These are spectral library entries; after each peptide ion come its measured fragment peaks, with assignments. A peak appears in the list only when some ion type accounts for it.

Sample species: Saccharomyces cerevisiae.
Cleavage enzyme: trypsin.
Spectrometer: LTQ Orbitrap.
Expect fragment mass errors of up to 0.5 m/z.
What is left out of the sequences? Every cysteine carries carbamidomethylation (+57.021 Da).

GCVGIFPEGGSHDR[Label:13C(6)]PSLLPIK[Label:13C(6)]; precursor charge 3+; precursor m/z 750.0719
1016.25: 37.7 [y19^2]
966.66: 100.0 [y18^2]
938.31: 13.1 [y17^2]
881.47: 83.8 [y16^2]
808.23: 88.4 [y15^2]
738.79: 13.0 [b14^2]
731.46: 19.7 [b7]
695.11: 5.4 [y13^2]
677.99: 20.6 [y19^3]
635.39: 2.2 [b6+i]
634.43: 8.8 [b6]
ID confidence: secure, 99%

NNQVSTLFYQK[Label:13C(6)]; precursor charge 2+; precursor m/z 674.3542
1119.69: 31.3 [y9]
991.48: 43.5 [y8]
893.58: 6.7 [y7+i]
892.55: 100.0 [y7]
886.53: 4.2 [b8-H2O]
876.44: 6.0 [a8]
874.53: 10.5 [y7-H2O]
805.40: 14.6 [y6]
704.52: 17.4 [y5]
644.22: 11.0 [b6]
560.48: 5.2 [y9^2]
456.24: 33.7 [b4]
357.18: 24.5 [b3]
340.14: 7.7 [b3-NH3]
212.25: 4.1 [b2-NH3]
ID confidence: secure, 99%